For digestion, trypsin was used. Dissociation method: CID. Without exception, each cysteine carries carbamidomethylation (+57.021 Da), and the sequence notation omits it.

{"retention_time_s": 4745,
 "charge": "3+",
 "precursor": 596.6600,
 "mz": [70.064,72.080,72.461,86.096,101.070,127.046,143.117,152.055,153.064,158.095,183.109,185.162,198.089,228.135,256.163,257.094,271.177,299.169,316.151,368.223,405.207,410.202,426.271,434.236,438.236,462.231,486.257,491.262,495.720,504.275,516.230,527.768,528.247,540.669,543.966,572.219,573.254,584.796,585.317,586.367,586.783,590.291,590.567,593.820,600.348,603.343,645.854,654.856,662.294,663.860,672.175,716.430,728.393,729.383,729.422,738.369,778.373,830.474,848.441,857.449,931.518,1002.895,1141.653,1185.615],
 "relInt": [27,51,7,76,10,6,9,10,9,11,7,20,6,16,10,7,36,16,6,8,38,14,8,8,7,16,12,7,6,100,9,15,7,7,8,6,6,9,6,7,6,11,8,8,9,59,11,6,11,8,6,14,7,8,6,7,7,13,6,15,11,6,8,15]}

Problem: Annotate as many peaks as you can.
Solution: P immonium at 70.064; V immonium at 72.080; L/I immonium at 86.096; a2 at 101.070; NL internal at 228.135; a4 at 271.177; b4 at 299.169; y3 at 405.207; NLVV internal at 426.271; a5 at 434.236; b5 at 462.231; y4 at 504.275; b6 at 590.291; y5 at 603.343; y12-H2O++ at 654.856; y6 at 716.430; y7 at 830.474; b9 at 857.449; y8 at 931.518; y10 at 1141.653; b12 at 1185.615

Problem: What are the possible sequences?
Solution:
#1 AGGLYQGPITNLVVTER [99%]

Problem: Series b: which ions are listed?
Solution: b4, b5, b6, b9 and b12.

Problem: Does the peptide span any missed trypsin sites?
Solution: Missed sites: 0.